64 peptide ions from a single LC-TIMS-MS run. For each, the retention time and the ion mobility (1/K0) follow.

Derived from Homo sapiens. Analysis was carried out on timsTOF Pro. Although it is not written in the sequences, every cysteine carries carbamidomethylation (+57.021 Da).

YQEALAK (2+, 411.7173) RT 18.5 min; 1/K0 = 0.802
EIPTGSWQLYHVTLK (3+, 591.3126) RT 67.0 min; 1/K0 = 0.896
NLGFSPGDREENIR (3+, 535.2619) RT 39.2 min; 1/K0 = 0.813
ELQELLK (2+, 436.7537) RT 44.2 min; 1/K0 = 0.804
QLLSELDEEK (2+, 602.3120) RT 47.8 min; 1/K0 = 0.937
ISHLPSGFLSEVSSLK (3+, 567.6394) RT 70.4 min; 1/K0 = 0.843
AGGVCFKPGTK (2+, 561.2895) RT 21.4 min; 1/K0 = 0.872
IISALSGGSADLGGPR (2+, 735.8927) RT 52.0 min; 1/K0 = 0.993
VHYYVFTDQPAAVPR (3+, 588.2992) RT 53.3 min; 1/K0 = 0.910
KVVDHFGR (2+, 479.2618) RT 11.3 min; 1/K0 = 0.815
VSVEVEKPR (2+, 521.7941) RT 23.9 min; 1/K0 = 0.886
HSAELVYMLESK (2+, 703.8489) RT 52.7 min; 1/K0 = 0.995
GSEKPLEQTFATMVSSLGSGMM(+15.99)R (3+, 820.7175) RT 86.2 min; 1/K0 = 0.960
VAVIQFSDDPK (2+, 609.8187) RT 49.5 min; 1/K0 = 0.947
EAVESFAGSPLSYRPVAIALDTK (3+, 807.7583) RT 78.1 min; 1/K0 = 0.953
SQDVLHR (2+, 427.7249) RT 8.6 min; 1/K0 = 0.768
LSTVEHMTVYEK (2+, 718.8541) RT 36.1 min; 1/K0 = 1.012
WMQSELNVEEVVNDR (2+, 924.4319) RT 69.5 min; 1/K0 = 1.134
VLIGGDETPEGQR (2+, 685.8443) RT 36.7 min; 1/K0 = 0.956
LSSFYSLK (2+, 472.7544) RT 47.5 min; 1/K0 = 0.815
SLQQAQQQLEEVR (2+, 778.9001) RT 45.8 min; 1/K0 = 1.023
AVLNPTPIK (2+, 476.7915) RT 39.2 min; 1/K0 = 0.807
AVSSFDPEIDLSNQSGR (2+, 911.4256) RT 60.1 min; 1/K0 = 1.109
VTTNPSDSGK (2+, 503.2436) RT 3.9 min; 1/K0 = 0.838
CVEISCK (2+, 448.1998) RT 18.9 min; 1/K0 = 0.784
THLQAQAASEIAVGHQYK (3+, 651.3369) RT 34.7 min; 1/K0 = 0.933
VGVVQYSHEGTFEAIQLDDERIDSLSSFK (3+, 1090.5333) RT 77.5 min; 1/K0 = 1.250
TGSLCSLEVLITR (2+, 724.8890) RT 77.1 min; 1/K0 = 1.012
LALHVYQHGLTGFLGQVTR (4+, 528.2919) RT 67.8 min; 1/K0 = 0.863
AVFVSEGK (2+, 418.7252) RT 25.0 min; 1/K0 = 0.787
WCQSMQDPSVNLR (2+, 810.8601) RT 50.2 min; 1/K0 = 1.025
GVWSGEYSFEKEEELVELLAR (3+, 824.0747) RT 97.6 min; 1/K0 = 1.029
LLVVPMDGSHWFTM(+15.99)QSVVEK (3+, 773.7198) RT 79.8 min; 1/K0 = 0.933
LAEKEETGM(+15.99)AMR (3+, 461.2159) RT 19.2 min; 1/K0 = 0.792
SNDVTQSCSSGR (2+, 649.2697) RT 8.3 min; 1/K0 = 0.892
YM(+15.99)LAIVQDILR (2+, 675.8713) RT 85.3 min; 1/K0 = 0.979
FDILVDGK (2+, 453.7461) RT 54.0 min; 1/K0 = 0.796
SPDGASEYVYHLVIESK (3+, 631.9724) RT 67.9 min; 1/K0 = 0.882
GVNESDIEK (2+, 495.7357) RT 21.1 min; 1/K0 = 0.830
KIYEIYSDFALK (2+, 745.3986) RT 63.2 min; 1/K0 = 1.034
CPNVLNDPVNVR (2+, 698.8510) RT 48.2 min; 1/K0 = 0.980
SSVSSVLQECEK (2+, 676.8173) RT 38.3 min; 1/K0 = 0.952
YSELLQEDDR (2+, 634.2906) RT 37.9 min; 1/K0 = 0.940
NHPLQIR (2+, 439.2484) RT 15.6 min; 1/K0 = 0.805
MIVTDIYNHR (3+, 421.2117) RT 43.9 min; 1/K0 = 0.760
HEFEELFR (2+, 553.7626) RT 48.3 min; 1/K0 = 0.907
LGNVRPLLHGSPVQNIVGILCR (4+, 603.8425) RT 78.8 min; 1/K0 = 0.912
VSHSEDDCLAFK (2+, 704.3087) RT 30.5 min; 1/K0 = 0.969
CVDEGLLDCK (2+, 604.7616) RT 41.6 min; 1/K0 = 0.912
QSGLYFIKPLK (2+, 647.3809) RT 54.3 min; 1/K0 = 0.981
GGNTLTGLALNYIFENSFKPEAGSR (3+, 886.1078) RT 95.8 min; 1/K0 = 1.064
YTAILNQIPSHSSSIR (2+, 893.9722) RT 48.9 min; 1/K0 = 1.167
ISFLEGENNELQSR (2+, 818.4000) RT 56.2 min; 1/K0 = 1.025
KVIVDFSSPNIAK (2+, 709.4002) RT 49.1 min; 1/K0 = 0.992
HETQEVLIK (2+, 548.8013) RT 23.3 min; 1/K0 = 0.926
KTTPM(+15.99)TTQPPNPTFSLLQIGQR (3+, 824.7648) RT 67.6 min; 1/K0 = 0.957
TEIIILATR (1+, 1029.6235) RT 57.3 min; 1/K0 = 1.341
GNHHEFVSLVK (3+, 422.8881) RT 28.1 min; 1/K0 = 0.792
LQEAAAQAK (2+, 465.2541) RT 10.9 min; 1/K0 = 0.814
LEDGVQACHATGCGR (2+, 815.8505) RT 21.8 min; 1/K0 = 1.010
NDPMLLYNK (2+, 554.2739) RT 44.6 min; 1/K0 = 0.875
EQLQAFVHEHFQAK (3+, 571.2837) RT 46.9 min; 1/K0 = 0.827
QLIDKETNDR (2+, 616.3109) RT 18.3 min; 1/K0 = 0.915
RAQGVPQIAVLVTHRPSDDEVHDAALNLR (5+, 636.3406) RT 60.9 min; 1/K0 = 0.922